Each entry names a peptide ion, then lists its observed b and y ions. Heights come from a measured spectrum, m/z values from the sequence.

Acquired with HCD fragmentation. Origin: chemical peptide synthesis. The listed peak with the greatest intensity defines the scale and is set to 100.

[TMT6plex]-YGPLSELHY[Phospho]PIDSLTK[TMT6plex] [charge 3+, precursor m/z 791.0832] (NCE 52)
376.276 42 y1+
393.234 66 b1+
450.255 100 b2+
477.323 29 y2+
547.308 9 b3+
590.407 6 y3+
660.392 48 b4+
677.440 14 y4+
747.424 64 b5+
792.466 10 y5+
876.466 91 b6+
989.551 11 b7+
1002.603 3 y7+

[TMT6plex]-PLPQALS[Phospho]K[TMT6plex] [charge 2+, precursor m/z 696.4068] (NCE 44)
327.223 24 b1+
376.276 44 y1+
440.307 100 b2+
537.360 3 b3+
665.418 23 b4+
736.456 15 b5+
849.540 4 b6+

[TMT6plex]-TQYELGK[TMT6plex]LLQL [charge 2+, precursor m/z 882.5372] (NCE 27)
260.160 4 y2+
331.218 14 b1+
373.245 2 y3+
459.276 14 b2+
622.340 9 b3+
639.877 21 b7++
696.419 38 b8++
751.382 16 b4+
752.961 78 b9++
816.990 100 b10++
843.586 3 y5+
864.466 14 b5+
900.608 14 y6+
921.488 3 b6+
1013.692 9 y7+
1142.735 5 y8+
1305.798 4 y9+
1433.857 3 y10+

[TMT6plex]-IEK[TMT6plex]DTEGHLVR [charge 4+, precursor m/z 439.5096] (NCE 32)
175.119 27 y1+
262.669 33 y4++
274.187 24 y2+
291.180 32 y5++
343.254 7 b1+
355.701 2 y6++
387.271 74 y3+
415.281 15 b3++
456.922 11 b8+++
471.595 3 y10+++
472.297 7 b2+
472.794 82 b4++
523.318 32 b5++
524.330 18 y4+
527.640 5 b10+++
581.352 29 y5+
587.840 48 b6++
616.350 100 b7++
642.367 3 y9++
684.880 7 b8++
706.888 7 y10++
710.394 8 y6+
811.442 2 y7+

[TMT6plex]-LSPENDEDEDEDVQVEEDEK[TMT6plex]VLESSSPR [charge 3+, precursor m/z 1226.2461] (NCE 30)
175.119 5 y1+
272.172 13 y2+
343.254 51 b1+
359.204 7 y3+
430.286 70 b2+
446.236 8 y4+
527.339 2 b3+
533.268 38 y5+
616.364 25 y9++
656.382 22 b4+
662.310 12 y6+
680.885 100 y10++
738.399 18 y11++
770.425 11 b5+
775.394 18 y7+
802.920 23 y12++
867.441 13 y13++
874.463 9 y8+
885.452 40 b6+
916.976 12 y14++
981.005 13 y15++
1014.494 16 b7+
1030.539 72 y16++
1088.053 14 y17++
1129.521 38 b8+
1152.574 48 y18++
1210.087 10 y19++
1231.721 5 y9+
1258.564 12 b9+
1274.609 40 y20++
1332.122 6 y21++
1360.763 11 y10+
1373.591 31 b10+
1396.643 21 y22++
1402.138 10 b20++
1454.157 3 y23++
1475.790 6 y11+
1502.633 8 b11+
1508.214 7 b22++
1511.178 7 y24++
1572.735 12 b23++
1604.833 5 y12+
1617.660 25 b12+
1624.226 24 y26++
1667.742 13 y27++
1716.729 7 b13+
1733.875 9 y13+
1832.944 3 y14+

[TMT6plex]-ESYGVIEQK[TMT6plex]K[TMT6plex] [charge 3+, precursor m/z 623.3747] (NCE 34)
359.213 77 b1+
367.270 15 y2++
376.276 72 y1+
431.300 100 y3++
446.245 34 b2+
495.821 45 y4++
552.363 47 y5++
601.897 13 y6++
609.308 25 b3+
630.408 58 y7++
666.330 40 b4+
711.940 33 y8++
733.534 11 y2+
746.924 29 b9++
755.456 89 y9++
765.398 65 b5+
861.592 12 y3+
878.482 24 b6+
990.635 22 y4+
1007.525 26 b7+
1103.719 13 y5+

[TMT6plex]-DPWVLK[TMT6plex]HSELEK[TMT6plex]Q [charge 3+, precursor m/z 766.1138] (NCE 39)
147.076 10 y1+
345.197 100 b1+
442.250 6 b2+
504.334 17 y2+
599.373 9 b6++
628.329 17 b3+
633.377 10 y3+
667.903 4 b7++
711.419 4 b8++
727.398 20 b4+
728.930 6 y8++
746.461 9 y4+
775.940 5 b9++
785.472 4 y9++
835.006 5 y10++
840.482 10 b5+
875.504 7 y5+
897.004 2 b11++
928.046 2 y11++
962.536 15 y6+
976.572 12 y12++
1099.594 13 y7+

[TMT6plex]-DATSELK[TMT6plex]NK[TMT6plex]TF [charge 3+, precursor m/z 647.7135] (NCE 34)
166.086 19 y1+
345.197 100 b1+
416.234 25 b2+
517.282 19 b3+
548.350 19 y5++
602.353 31 b7++
604.314 12 b4+
604.892 50 y6++
624.392 19 y3+
659.374 12 b8++
669.413 6 y7++
712.929 12 y8++
733.357 31 b5+
738.435 31 y4+
763.453 12 y9++
798.972 38 y10++
846.441 12 b6+

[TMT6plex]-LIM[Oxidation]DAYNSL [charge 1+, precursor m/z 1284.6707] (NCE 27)
343.254 43 b1+
456.338 75 b2+
603.374 29 b3+
718.401 100 b4+
789.438 59 b5+
829.340 6 y7+
942.424 5 y8+
952.501 70 b6+
1066.544 55 b7+
1153.576 39 b8+

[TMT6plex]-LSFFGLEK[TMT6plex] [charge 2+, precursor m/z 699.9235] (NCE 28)
343.254 100 b1+
376.276 65 y1+
430.286 46 b2+
505.318 28 y2+
577.355 44 b3+
618.402 10 y3+
675.424 67 y4+
724.423 50 b4+
781.445 14 b5+
822.492 47 y5+
894.529 22 b6+
969.561 23 y6+
1023.571 34 b7+
1056.593 69 y7+